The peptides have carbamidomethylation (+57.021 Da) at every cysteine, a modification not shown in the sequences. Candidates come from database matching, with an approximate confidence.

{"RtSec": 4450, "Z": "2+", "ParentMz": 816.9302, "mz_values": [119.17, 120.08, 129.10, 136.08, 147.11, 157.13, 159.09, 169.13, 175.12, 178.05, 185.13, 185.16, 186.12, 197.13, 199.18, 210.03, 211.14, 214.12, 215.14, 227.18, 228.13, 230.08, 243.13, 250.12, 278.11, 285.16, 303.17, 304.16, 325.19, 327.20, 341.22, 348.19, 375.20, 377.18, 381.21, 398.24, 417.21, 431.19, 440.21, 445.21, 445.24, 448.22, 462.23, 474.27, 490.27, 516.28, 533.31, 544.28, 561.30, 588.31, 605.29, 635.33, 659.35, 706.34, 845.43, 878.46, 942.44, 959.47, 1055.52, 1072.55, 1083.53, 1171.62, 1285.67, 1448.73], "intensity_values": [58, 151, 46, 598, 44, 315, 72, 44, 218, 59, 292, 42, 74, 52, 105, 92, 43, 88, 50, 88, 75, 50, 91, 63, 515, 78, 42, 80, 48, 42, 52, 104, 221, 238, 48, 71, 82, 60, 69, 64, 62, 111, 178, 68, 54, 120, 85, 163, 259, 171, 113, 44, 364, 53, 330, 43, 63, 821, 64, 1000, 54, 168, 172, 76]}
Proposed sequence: AIYNVINWANVAER [almost certain, 99%]
Formula: C74H113N21O21
Precursor mass error: +2.4 ppm
Share of listed intensity explained: 77%
Bonds covered: 12 of 13
Protein match: Superoxide dismutase (PLOB_00028443, A0ABN8NUI1)
Residues: 205-218
Taxon: Porites lobata
Neutral mass: 1631.846 Da
Order not shown by the fragments: A1-I2
Peak identities: 175.12 y1 +R | 304.16 y2 +E | 375.20 y3 +A | 474.27 y4 +V | 588.31 y5 +N | 659.35 y6 +A | 845.43 y7 +W | 959.47 y8 +N | 1072.55 y9 +I | 1171.62 y10 +V | 1285.67 y11 +N | 1448.73 y12 +Y | 185.13 b2 +AI | 348.19 b3 +Y | 462.23 b4 +N | 561.30 b5 +V | 942.44 y8-NH3 | 1055.52 y9-NH3 | 445.21 b4-NH3 | 544.28 b5-NH3 | 157.13 a2 | 533.31 a5 | 186.12 int NV-CO | 214.12 int NV | 228.13 int IN | 250.12 int YN-CO | 278.11 int YN | 285.16 int ANV | 327.20 int NVI | 377.18 int YNV | 490.27 int IYNV | 136.08 immonium Y | 159.09 immonium W

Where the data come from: Sample from Porites lobata. Sample conditions: material: coral fragment; extract: host S9 post-mitochondrial protein fraction, tryptic digest. The proteins were cleaved with trypsin. Data were collected with HCD fragmentation on Q Exactive.